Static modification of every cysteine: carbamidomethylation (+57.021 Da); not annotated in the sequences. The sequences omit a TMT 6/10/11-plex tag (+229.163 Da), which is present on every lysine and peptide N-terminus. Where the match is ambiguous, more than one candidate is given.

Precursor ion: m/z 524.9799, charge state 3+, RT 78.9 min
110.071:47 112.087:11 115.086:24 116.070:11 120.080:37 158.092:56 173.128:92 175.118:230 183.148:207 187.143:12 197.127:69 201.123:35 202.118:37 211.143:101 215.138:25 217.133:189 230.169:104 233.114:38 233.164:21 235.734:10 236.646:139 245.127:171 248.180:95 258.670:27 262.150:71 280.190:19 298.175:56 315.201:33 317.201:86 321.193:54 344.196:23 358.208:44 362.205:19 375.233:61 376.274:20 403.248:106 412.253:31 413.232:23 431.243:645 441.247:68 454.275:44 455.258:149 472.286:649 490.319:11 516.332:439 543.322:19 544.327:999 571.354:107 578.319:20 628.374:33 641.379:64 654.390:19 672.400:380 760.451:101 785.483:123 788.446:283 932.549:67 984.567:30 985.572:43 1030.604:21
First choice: SNIPFITVPLSR (prob. 99%)
Calculated mass: 1571.9238 Da; Mass error: -3.8 ppm; Intensity explained: 87%; Protein: Delta-1-pyrroline-5-carboxylate synthase (Aldh18a1, Q9Z110); Protein positions: 44-55; Observed mass: 1571.918 Da; Cleavage: one end was not made by the enzyme; Order not shown by the fragments: none
Labelled peaks:
m/z 544.327: b3
m/z 472.286: y4
m/z 431.243: b2
m/z 516.332: a3
m/z 672.400: y6
m/z 788.446: b5
m/z 175.118: y1
m/z 183.148: IP-CO internal
m/z 245.127: y2-NH3
m/z 455.258: y4-NH3
m/z 236.646: y4++
m/z 785.483: y7
m/z 571.354: y5
m/z 403.248: a2
m/z 230.169: intact tag
m/z 760.451: a5
m/z 211.143: IP internal
m/z 173.128: TV-CO internal
m/z 317.201: b1
m/z 262.150: y2
m/z 197.127: VP internal
m/z 932.549: y8
m/z 641.379: b4
m/z 375.233: y3
m/z 158.092: y1-NH3
m/z 298.175: TVP internal
m/z 358.208: y3-NH3
m/z 454.275: y4-H2O
m/z 120.080: imm F
m/z 201.123: TV internal
m/z 984.567: b7-H2O
m/z 215.138: IT internal
m/z 413.232: b2-H2O
m/z 344.196: FIT-H2O internal
m/z 654.390: y6-H2O
m/z 362.205: FIT internal
m/z 187.143: IT-CO internal
m/z 112.087: imm R-NH3

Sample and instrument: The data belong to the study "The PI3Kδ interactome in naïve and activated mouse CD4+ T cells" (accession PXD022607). Sample from Mus musculus. Experimental condition: material: CD4+ T cell blasts; extract: streptavidin affinity purification; mixed: p110δ-AviTag vs control pull-down, unstimulated vs TCR-stimulated. The proteins were cleaved with trypsin. Instrument and fragmentation method: Q Exactive Plus, HCD.